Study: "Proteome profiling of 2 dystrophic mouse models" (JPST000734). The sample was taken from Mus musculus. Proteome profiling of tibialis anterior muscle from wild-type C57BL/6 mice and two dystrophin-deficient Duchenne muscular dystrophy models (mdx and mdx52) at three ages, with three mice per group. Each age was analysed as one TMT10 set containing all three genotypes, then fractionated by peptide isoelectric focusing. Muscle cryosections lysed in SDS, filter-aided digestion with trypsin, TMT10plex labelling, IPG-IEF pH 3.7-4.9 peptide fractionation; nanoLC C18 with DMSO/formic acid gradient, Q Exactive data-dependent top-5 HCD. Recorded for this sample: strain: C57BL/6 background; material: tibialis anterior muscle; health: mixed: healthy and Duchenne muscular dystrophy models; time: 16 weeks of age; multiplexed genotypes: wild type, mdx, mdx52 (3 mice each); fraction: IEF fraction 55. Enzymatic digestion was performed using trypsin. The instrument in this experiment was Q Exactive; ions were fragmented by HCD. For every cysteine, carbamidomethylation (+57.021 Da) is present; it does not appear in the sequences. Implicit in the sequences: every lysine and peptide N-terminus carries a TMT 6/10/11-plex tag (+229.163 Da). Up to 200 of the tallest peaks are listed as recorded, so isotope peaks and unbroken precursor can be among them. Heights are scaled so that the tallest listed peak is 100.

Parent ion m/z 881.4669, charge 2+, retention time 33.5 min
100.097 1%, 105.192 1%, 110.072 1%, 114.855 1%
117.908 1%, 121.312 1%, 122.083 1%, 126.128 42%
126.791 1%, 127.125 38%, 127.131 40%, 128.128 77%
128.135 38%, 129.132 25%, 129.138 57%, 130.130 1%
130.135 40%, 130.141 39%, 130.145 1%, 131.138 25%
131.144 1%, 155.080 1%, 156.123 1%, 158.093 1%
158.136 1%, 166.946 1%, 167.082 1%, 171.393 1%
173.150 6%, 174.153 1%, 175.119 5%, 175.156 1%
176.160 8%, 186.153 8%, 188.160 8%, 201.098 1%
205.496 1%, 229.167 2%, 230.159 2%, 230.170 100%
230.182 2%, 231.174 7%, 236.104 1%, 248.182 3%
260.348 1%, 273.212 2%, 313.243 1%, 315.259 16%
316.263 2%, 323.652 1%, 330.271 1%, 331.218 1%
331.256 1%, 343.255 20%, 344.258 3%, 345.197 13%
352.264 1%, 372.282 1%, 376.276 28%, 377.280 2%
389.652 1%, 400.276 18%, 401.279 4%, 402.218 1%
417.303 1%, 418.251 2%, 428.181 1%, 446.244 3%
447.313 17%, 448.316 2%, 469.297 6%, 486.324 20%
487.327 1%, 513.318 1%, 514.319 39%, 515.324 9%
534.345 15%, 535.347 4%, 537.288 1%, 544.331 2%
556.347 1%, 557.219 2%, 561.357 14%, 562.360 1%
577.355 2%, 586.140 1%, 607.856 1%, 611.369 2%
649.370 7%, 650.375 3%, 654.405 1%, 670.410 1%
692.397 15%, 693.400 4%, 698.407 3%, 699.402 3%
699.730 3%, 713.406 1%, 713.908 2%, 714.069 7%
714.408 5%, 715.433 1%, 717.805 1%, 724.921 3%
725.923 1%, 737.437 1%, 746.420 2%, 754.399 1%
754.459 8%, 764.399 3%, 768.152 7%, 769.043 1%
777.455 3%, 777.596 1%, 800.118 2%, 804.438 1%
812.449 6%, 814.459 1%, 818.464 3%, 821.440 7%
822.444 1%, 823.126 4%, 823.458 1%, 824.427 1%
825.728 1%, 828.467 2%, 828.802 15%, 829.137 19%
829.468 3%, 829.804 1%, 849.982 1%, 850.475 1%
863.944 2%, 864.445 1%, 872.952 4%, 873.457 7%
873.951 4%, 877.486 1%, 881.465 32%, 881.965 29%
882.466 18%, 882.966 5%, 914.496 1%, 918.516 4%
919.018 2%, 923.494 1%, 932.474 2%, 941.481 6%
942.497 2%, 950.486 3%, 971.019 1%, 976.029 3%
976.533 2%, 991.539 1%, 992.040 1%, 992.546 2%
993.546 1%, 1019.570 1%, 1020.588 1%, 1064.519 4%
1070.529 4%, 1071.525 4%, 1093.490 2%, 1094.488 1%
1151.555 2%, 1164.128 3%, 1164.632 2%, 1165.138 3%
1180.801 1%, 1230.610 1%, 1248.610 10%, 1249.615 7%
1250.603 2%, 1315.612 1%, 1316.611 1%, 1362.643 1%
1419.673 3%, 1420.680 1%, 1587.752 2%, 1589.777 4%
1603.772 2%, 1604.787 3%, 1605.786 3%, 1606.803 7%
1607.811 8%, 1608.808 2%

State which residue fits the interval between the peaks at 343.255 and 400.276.
The separation is 57.021, consistent with glycine (G) at residue mass 57.021.

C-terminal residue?
Residue: lysine (K).

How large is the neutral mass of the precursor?
Computed: 1760.919 Da. Method: (m/z − 1.00728) × 2.

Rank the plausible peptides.
LGNPSNEEMNAK, firm

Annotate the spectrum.
mz,ion
230.17,tag ion
128.13,reporter
129.14,reporter
126.13,reporter
127.13,reporter
130.14,reporter
514.32,b(3)
130.14,reporter
127.13,reporter
128.14,reporter
881.47,p 2+
881.97,p 2+ iso1
376.28,y(1)
129.13,reporter
131.14,reporter
343.26,b(1)
486.32,a(3)
400.28,b(2)
882.47,p 2+ iso2
447.31,y(2)
315.26,a(1)
692.40,y(4)
561.36,y(3)
1248.61,y(9)
515.32,b(3) iso1
231.17,tag ion iso1
873.46,p-NH3 2+ iso1
821.44,y(5)
1249.62,y(9) iso1
812.45,b(6)
941.48,b(7)
882.97,p 2+ iso3
872.95,p-NH3 2+
1070.53,b(8)
873.95,p-NH3 2+ iso2
1064.52,y(7)
401.28,b(2) iso1
693.40,y(4) iso1
1071.53,b(8) iso1
344.26,b(1) iso1
950.49,y(6)
698.41,b(5)
1419.67,y(11)
448.32,y(2) iso1
544.33,y(3)-NH3
377.28,y(1) iso1
316.26,a(1) iso1
557.22,int. PSNEE
1151.56,y(8)
932.47,y(6)-H2O
611.37,b(4)
822.44,y(5) iso1
1420.68,y(11) iso1
1316.61,b(10) iso1
562.36,y(3) iso1
1315.61,b(10)
487.33,a(3) iso1
670.41,a(5)
1362.64,y(10)
1230.61,y(9)-H2O
131.14,reporter
130.15,reporter
428.18,int. PSNE
372.28,a(2)
130.13,reporter